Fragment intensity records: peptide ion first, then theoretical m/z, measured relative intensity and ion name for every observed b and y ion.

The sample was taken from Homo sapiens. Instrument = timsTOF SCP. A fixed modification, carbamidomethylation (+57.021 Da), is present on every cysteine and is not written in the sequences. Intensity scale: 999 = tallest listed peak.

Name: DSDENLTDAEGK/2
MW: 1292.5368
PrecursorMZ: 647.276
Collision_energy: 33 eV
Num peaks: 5
620.289 999 y6
674.263 603 b6
733.373 867 y7
976.458 584 y9
1091.485 754 y10

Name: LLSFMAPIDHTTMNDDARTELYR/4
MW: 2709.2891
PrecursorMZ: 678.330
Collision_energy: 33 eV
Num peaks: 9
314.207 469 b3
338.182 426 y2
454.751 999 y7++
461.276 524 b4
512.265 586 y8++
793.367 327 y13++
861.897 413 y14++
975.952 351 y16++
1024.479 691 y17++

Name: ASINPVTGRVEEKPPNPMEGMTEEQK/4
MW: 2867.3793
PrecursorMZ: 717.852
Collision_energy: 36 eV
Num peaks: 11
272.160 381 b3
275.171 999 y2
386.203 583 b4
634.304 257 y5
695.802 576 y12++
744.329 749 y13++
765.345 971 y6
822.366 624 y7
1144.038 971 y20++
1179.502 354 y10
1193.573 264 y21++

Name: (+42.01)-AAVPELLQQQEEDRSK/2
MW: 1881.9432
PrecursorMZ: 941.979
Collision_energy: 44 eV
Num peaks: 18
234.145 777 y2
284.160 731 b3
381.213 464 b4
390.246 405 y3
505.273 659 y4
510.256 385 b5
623.340 999 b6
634.315 424 y5
736.424 189 b7
763.358 614 y6
864.483 379 b8
891.417 561 y7
1019.475 59 y8
1120.600 666 b10
1147.534 522 y9
1249.642 209 b11
1260.618 477 y10
1599.797 170 y13

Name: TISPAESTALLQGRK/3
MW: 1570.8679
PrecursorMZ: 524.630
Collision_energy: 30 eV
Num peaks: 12
360.235 309 y3
443.777 992 y8++
488.294 661 y4
587.333 624 y11++
601.378 859 y5
635.859 808 y12++
679.375 999 y13++
714.462 485 y6
785.499 426 y7
886.547 419 y8
973.579 323 y9
1102.621 419 y10

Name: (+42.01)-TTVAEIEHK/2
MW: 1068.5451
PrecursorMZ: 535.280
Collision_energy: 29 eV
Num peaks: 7
284.172 999 y2
526.298 632 y4
544.261 318 b5
655.341 53 y5
657.345 245 b6
726.378 285 y6
923.447 212 b8